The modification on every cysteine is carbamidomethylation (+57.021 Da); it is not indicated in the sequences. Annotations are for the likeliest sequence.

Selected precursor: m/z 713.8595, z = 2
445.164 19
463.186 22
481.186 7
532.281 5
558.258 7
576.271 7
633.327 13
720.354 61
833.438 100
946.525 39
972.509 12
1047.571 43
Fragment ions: 463.186 = b4-H2O, 481.186 = b4, 532.281 = y4, 576.271 = b5-H2O, 633.327 = y5, 720.354 = y6, 833.438 = y7, 946.525 = y8, 1047.571 = y9
Hits: {"ESYTILSTVEER": "firm, 99%"}
Elemental formula: C61H99N15O24
Mass error: +4.0 ppm
Bonds covered: 6 of 11
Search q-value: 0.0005
Order taken from the database: E1-Y3, V9-R12

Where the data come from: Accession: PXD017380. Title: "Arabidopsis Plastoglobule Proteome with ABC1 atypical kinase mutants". The analysed material came from Arabidopsis thaliana. Recorded for this sample: strain: Col-0; time: 2.5 weeks growth; medium: soil, 16 hour photoperiod. Proteins were digested with trypsin. Instrument = Q Exactive.